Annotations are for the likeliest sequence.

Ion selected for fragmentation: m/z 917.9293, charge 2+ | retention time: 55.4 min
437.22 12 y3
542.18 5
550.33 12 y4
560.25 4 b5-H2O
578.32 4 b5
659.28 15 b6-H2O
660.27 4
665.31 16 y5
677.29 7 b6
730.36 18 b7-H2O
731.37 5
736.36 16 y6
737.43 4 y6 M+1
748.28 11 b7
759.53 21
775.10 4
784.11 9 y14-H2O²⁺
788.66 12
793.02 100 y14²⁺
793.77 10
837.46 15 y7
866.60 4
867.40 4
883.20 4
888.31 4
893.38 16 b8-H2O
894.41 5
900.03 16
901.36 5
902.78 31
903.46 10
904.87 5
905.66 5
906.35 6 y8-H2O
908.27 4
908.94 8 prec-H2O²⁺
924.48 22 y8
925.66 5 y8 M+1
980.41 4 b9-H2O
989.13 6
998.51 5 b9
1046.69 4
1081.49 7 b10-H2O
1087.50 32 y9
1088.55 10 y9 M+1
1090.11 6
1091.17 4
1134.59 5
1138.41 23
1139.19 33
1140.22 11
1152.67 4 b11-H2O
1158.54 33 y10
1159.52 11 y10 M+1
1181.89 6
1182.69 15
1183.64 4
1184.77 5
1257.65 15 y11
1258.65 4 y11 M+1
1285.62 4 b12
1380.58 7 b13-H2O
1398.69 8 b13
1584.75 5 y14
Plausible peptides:
1. SYPTEVAYSTADIFDR - 99%
Chemical formula: C82H119N19O29; Monoisotopic mass: 1833.8421 Da; Mass error: +1.1 ppm; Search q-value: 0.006; Organism: Mus musculus; Stretches of unproven order: S1-Y2, P3-E5, F14-R16

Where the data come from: Taxon: Mus musculus. Conditions of this sample: material: purified recombinant protein (ISM1-His); genotype: recombinant His-tagged Ism1; method: LC-MS, 6220 time-of-flight. The proteins had been digested by trypsin. Fragmented by CID. Fragment m/z values are accurate only to about 0.5.